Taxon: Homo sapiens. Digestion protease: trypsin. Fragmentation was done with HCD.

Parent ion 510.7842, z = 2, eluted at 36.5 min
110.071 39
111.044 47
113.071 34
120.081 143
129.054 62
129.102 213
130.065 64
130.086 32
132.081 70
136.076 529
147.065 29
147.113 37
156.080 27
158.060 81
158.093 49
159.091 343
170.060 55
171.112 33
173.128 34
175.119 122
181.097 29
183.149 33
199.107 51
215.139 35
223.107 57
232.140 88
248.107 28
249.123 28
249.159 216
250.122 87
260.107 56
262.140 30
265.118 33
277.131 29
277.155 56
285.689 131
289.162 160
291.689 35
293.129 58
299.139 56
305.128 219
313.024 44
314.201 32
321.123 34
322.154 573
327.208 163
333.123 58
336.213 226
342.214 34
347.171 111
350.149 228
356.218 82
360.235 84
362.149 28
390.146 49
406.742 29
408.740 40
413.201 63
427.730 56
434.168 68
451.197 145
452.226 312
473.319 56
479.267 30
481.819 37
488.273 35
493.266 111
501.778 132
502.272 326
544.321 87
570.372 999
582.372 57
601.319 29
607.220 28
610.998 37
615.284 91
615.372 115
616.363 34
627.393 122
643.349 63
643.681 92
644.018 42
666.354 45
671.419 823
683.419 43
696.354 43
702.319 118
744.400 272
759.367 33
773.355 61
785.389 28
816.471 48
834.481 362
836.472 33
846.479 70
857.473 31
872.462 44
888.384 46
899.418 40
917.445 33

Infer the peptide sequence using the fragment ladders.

For the precursor at m/z 510.7842 in charge state 2+, the neutral mass is 1019.554 Da.

With water plus a proton (19.018) as the starting point, the y ladder from the C-terminus reads:
y1 175.119: +156.101 = R
y2 232.140: +57.021 = G
y3 360.235: +128.095 = K
y4 473.319: +113.084 = L/I
y5 570.372: +97.053 = P
y6 671.419: +101.047 = T
y7 834.481: +163.062 = Y
The gap from the last y ion to the whole peptide (MH+) is 186.08, which corresponds to W

From the N-terminus, the b series, with one proton (1.007) as its origin:
b2 350.149: +349.142 = a mass that would fit W + Y
b3 451.197: +101.048 = T

Assigned peptide WYTPIKGR, theoretical mass 1019.555 Da. Telling L from I takes more than these masses.

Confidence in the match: 0.99
Fragment ions: 136.076 = imm(Y) | 158.093 = y1-NH3 | 159.091 = imm(W) | 171.112 = internal TP-CO | 175.119 = y1 | 181.097 = internal TP-H2O | 199.107 = internal TP | 232.140 = y2 | 265.118 = internal YT | 285.689 = y5++ | 322.154 = a2 | 327.208 = y6-H2O++ | 336.213 = y6++ | 350.149 = b2 | 360.235 = y3 | 408.740 = y7-H2O++ | 451.197 = b3 | 473.319 = y4 | 501.778 = precursor-H2O++ | 502.272 = precursor-NH3++ | 570.372 = y5 | 671.419 = y6 | 816.471 = y7-H2O | 834.481 = y7